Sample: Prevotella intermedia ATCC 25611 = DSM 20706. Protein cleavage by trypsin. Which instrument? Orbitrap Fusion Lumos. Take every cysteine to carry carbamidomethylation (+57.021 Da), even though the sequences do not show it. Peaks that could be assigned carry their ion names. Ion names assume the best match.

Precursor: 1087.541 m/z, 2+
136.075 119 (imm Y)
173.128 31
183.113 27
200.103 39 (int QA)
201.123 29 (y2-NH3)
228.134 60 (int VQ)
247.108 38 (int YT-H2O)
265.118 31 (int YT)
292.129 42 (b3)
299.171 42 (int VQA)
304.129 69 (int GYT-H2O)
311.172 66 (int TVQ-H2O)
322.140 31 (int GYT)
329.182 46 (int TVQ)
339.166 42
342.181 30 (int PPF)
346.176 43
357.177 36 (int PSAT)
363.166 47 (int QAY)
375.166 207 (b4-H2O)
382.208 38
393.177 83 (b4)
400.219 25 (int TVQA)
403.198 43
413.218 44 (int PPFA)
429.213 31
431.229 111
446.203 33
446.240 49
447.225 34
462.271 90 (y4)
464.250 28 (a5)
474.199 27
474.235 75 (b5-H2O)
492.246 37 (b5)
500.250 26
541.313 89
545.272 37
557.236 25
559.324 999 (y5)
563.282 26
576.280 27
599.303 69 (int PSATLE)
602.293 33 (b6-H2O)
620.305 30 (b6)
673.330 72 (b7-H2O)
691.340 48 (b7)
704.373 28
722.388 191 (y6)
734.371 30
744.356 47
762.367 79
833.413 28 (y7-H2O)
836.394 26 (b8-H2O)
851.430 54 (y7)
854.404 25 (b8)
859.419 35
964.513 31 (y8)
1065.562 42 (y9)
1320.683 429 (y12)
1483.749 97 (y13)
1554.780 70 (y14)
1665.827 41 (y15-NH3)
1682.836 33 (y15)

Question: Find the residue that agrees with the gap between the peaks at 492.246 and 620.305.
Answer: A difference of 128.059 is observed; it matches glutamine (Q), residue mass 128.059.

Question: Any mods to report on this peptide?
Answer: No.

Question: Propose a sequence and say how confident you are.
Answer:
- AGYTVQAYPSATLEYPPFAK	firm